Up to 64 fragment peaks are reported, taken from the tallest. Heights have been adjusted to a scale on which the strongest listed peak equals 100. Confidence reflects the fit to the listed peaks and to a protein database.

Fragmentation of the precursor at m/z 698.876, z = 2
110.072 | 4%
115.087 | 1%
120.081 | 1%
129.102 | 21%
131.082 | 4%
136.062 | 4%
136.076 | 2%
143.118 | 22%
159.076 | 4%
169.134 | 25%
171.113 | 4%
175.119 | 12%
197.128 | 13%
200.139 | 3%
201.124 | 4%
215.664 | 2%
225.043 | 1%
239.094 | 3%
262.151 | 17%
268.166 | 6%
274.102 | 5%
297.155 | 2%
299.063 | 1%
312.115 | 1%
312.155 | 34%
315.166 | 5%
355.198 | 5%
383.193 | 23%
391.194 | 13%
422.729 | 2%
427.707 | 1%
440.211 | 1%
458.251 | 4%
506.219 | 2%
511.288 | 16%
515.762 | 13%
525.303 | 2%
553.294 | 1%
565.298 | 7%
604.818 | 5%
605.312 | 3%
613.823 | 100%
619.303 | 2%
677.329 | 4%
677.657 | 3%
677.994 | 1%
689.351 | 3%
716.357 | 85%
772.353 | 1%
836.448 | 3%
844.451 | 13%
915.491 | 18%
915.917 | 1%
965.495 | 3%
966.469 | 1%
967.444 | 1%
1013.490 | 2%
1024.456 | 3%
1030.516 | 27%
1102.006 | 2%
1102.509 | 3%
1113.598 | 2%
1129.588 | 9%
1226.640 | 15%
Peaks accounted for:
| m/z | ion |
|---|---|
| 175.12 | y1 +R |
| 262.15 | y2 +S |
| 391.19 | y3 +E |
| 506.22 | y4 +D |
| 619.30 | y5 +L |
| 716.36 | y6 +P |
| 844.45 | y7 +K |
| 422.73 | y7++ |
| 915.49 | y8 +A |
| 458.25 | y8++ |
| 1030.52 | y9 +D |
| 515.76 | y9++ |
| 1129.59 | y10 +V |
| 565.30 | y10++ |
| 1226.64 | y11 +P |
| 613.82 | y11++ |
| 171.11 | b2 +GI |
| 268.17 | b3 +P |
| 553.29 | b6 +VDA |
| 1013.49 | y9-NH3 |
| 604.82 | y11-H2O++ |
| 605.31 | y11-NH3++ |
| 143.12 | a2 |
| 525.30 | a6 |
| 169.13 | internal PV-CO |
| 197.13 | internal PV |
| 200.14 | internal AK |
| 312.16 | internal PVD |
| 315.17 | internal DAK |
| 383.19 | internal PVDA |
| 511.29 | internal PVDAK |
Best match: GIPVDAKPLDESR (99%)
Elemental formula: C60H101N17O21
From protein: NADH-quinone oxidoreductase subunit B (nuoB, Q0RRW7)
Residues: 238-250
Taxon: Frankia alni
Neutral mass: 1395.737 Da
Residues whose order the peaks leave open: G1-I2

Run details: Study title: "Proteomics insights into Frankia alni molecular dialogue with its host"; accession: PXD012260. Sample from Frankia alni ACN14a. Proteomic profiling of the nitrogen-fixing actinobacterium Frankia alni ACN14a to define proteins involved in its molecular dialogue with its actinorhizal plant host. Experimental condition: strain: ACN14a. For digestion, trypsin was used. MS/MS acquired on Q Exactive.